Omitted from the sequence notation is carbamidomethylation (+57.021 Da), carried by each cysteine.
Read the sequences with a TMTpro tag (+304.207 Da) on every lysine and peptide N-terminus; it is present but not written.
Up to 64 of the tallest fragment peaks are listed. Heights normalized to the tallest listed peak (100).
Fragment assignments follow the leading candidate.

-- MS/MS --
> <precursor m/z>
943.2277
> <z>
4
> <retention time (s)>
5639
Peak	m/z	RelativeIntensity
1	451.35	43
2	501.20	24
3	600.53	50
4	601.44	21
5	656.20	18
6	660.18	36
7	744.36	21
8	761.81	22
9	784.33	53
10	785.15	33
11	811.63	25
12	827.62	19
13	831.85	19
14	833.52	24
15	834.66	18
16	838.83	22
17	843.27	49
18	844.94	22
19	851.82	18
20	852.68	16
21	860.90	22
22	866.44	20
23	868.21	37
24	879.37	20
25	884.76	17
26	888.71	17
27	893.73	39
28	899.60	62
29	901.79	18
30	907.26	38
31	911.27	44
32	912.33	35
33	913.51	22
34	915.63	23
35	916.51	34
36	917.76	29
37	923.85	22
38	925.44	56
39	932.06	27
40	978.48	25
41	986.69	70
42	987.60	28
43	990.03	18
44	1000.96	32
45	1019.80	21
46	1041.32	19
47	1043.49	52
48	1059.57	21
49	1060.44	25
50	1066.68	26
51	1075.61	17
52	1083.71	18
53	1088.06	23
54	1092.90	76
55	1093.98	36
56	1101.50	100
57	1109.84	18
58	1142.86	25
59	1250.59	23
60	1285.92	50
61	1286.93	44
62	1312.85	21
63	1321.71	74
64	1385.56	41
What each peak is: 986.69 y16 2+, 1043.49 y17 2+ +I, 1092.90 y18 2+ +V, 1142.86 y19 2+ +V, 1250.59 y21 2+ +DT, 1285.92 y22 2+ +A, 660.18 b5, 899.60 b16 2+, 1321.71 y23 2+ or b23-H2O 2+, 1385.56 b12 or y24 2+
Putative peptide: AGGLGLNLQAADTVVIFDSDWN(deam)PHQDLQAQDR (confidence 0.35) or AGGLGLNLQAADTVVIFDSDWNPHQ(deam)DLQAQDR (confidence 0.15) or AGGLGLNLQAADTVVIFDSDWNPHQDLQAQ(deam)DR (confidence 0.10) or AGGLGLNLQAADTVVIFDSDWNPHQDLQ(deam)AQDR (confidence 0.10)
The site of the modification is ambiguous.
Observed mass: 3768.882 Da

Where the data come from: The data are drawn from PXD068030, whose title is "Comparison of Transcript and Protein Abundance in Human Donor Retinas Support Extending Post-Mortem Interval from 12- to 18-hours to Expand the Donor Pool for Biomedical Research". Organism(s): Homo sapiens. The sample: material: retina (macular punch inferior to fovea); mixed in multiplex: post-mortem interval 12 h and 18 h, 7 donors; fraction: high pH fraction 28% acetonitrile. Protease for the digest: trypsin. Acquisition details: instrument Orbitrap Eclipse, fragmentation CID. Fragments were measured at unit resolution, so match them within 0.5 m/z.